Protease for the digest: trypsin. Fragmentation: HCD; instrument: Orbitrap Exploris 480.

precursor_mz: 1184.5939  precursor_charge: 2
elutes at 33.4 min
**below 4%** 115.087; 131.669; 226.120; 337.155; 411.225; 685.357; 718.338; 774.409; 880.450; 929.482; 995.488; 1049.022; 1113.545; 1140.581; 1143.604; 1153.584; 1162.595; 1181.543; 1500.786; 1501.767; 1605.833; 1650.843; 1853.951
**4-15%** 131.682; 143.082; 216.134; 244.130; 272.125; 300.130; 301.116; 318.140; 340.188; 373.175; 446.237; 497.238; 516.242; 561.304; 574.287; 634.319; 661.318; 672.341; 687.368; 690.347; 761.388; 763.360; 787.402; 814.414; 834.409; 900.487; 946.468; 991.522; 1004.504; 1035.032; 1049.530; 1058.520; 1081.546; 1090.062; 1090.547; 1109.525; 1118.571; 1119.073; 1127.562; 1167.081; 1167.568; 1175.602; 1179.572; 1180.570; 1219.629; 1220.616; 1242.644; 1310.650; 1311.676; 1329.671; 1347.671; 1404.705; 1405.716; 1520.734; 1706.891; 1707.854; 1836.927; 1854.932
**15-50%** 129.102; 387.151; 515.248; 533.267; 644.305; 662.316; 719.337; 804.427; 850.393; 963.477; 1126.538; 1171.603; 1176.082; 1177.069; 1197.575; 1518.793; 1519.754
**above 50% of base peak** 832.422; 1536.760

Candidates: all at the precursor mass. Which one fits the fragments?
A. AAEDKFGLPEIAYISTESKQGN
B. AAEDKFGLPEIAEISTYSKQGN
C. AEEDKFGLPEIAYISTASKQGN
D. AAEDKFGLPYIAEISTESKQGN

Answer A: AAEDKFGLPEIAYISTESKQGN.

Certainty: high
Explained peaks:
* 115.09 = a_2
* 143.08 = b_2
* 216.13 = int SK
* 244.13 = a_3
* 272.13 = b_3
* 300.13 = y_3-H2O
* 301.12 = y_3-NH3
* 318.14 = y_3
* 340.19 = int LPE
* 373.18 = int EDK
* 387.15 = b_4
* 411.23 = int PEIA
* 446.24 = y_4
* 497.24 = b_5-H2O
* 515.25 = b_5
* 516.24 = y_5-NH3
* 533.27 = y_5
* 574.29 = int PEIAY
* 634.32 = a_6
* 644.31 = b_6-H2O
* 662.32 = b_6
* 719.34 = b_7
* 763.36 = y_7
* 804.43 = a_8
* 814.41 = b_8-H2O
* 832.42 = b_8
* 850.39 = y_8
* 929.48 = b_9
* 963.48 = y_9
* 991.52 = y_18++
* 1049.02 = y_19++
* 1049.53 = y_19++ isotope
* 1058.52 = b_10
* 1081.55 = b_20-NH3++
* 1090.06 = b_20++
* 1109.53 = y_10-NH3
* 1113.55 = y_20++
* 1118.57 = b_21++
* 1119.07 = b_21++ isotope
* 1126.54 = y_10
* 1143.60 = a_11
* 1153.58 = b_11-H2O
* 1171.60 = b_11
* 1175.60 = parent-H2O++
* 1176.08 = parent-NH3++
* 1179.57 = y_11-H2O
* 1180.57 = y_11-NH3
* 1197.58 = y_11
* 1242.64 = b_12
* 1310.65 = y_12
* 1405.72 = b_13
* 1500.79 = b_14-H2O
* 1501.77 = b_14-NH3
* 1518.79 = b_14
* 1519.75 = y_14-NH3
* 1536.76 = y_14
* 1605.83 = b_15
* 1706.89 = b_16
* 1836.93 = y_17-NH3
* 1853.95 = y_17